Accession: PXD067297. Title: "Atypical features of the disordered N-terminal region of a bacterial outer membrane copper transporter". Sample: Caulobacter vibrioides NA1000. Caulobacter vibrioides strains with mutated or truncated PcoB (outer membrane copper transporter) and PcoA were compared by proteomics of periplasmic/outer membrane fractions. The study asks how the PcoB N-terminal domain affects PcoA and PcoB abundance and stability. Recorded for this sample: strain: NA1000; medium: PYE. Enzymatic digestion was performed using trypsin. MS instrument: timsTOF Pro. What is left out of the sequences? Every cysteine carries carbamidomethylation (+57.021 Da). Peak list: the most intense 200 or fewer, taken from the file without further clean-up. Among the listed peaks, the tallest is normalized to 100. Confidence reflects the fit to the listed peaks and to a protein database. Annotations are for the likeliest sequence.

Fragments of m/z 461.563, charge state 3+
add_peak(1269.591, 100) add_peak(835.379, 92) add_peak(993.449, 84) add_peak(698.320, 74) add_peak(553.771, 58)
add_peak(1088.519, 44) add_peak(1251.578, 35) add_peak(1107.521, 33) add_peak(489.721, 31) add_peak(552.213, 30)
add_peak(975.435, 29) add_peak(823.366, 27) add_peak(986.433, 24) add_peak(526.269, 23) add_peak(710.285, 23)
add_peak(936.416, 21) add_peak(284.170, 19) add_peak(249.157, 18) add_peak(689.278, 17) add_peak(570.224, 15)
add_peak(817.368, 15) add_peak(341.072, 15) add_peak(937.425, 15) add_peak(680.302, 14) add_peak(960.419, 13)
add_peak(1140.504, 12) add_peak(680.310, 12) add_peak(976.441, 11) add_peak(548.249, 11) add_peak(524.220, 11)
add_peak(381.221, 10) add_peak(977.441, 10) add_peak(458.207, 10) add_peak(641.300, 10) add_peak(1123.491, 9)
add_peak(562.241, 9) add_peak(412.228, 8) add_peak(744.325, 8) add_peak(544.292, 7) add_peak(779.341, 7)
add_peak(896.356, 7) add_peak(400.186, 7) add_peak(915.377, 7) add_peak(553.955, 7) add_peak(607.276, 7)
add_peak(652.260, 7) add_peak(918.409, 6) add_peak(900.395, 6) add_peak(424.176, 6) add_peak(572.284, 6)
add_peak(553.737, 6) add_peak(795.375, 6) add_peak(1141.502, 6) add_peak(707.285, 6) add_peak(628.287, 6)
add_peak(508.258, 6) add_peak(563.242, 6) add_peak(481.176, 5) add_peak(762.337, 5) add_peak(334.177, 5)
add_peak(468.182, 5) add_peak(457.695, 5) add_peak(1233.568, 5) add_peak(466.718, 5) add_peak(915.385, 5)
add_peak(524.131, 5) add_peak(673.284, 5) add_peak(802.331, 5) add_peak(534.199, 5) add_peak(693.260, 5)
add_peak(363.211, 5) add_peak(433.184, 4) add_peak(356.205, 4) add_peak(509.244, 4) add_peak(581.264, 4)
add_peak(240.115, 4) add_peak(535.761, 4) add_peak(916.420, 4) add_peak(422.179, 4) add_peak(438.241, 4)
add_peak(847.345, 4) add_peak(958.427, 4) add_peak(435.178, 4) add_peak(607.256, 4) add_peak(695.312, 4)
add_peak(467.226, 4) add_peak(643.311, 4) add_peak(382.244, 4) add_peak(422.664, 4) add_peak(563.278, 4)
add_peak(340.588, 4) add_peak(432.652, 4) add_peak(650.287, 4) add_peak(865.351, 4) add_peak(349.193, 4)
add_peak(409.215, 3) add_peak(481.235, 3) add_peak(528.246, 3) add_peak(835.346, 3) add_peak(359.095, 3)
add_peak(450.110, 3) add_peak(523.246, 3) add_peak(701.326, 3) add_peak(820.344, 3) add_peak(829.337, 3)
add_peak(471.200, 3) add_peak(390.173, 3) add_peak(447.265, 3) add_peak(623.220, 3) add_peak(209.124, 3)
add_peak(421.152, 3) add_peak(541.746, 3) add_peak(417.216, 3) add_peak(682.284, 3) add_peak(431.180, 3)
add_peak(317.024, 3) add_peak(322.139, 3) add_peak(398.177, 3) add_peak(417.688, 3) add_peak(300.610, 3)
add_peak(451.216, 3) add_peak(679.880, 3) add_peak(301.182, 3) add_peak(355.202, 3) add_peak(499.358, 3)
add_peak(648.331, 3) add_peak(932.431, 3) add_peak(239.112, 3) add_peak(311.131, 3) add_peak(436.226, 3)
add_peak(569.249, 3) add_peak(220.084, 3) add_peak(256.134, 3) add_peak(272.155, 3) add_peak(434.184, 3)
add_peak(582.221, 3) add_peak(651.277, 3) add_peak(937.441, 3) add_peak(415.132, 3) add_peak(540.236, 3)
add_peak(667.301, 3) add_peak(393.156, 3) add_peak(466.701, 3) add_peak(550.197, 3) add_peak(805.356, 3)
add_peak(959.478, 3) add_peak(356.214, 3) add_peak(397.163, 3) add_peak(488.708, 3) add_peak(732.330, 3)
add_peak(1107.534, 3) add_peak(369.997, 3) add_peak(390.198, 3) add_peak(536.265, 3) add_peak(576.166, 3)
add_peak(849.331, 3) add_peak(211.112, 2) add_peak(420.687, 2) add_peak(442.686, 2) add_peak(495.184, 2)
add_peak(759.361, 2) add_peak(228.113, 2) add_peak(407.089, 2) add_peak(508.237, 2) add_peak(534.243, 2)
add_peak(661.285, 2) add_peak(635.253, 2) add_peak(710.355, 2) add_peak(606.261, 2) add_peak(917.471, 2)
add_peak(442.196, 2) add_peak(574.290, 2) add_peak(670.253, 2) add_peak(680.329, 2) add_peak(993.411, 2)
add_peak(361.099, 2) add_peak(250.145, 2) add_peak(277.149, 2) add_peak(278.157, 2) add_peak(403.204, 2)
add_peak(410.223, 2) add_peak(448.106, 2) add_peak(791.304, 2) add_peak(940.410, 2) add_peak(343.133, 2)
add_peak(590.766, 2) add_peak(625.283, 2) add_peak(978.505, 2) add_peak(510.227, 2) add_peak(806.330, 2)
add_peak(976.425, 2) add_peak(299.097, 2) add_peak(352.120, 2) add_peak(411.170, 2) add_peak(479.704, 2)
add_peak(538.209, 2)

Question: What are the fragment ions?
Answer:
m/z 284.17: y2+ +HK
m/z 355.20: y3+ +A
m/z 412.23: y4+ +G
m/z 526.27: y5+ +N
m/z 641.30: y6+ +D
m/z 698.32: y7+ +G
m/z 835.38: y8+ +H
m/z 936.42: y9+ +T
m/z 993.45: y10+ +G
m/z 553.77: y11++ +L
m/z 1269.59: y12+ +Y
m/z 277.15: b2+ +IY
m/z 447.27: b4+ +LG
m/z 509.24: y5-NH3+
m/z 680.31: y7-H2O+
m/z 817.37: y8-H2O+
m/z 918.41: y9-H2O+
m/z 975.44: y10-H2O+
m/z 976.43: y10-NH3+
m/z 488.71: y10-NH3++
m/z 1088.52: y11-H2O+
m/z 1251.58: y12-H2O+
m/z 334.18: b6-H2O++
m/z 541.75: b11-NH3++
m/z 249.16: a2+
m/z 239.11: int. TH
m/z 409.22: int. LGTH
m/z 937.43: y9+ iso1
m/z 976.44: y10-H2O+ iso1
m/z 977.44: y10-H2O+ iso2

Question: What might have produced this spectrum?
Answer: {"IYLGTHGDNGAHK": "99%"}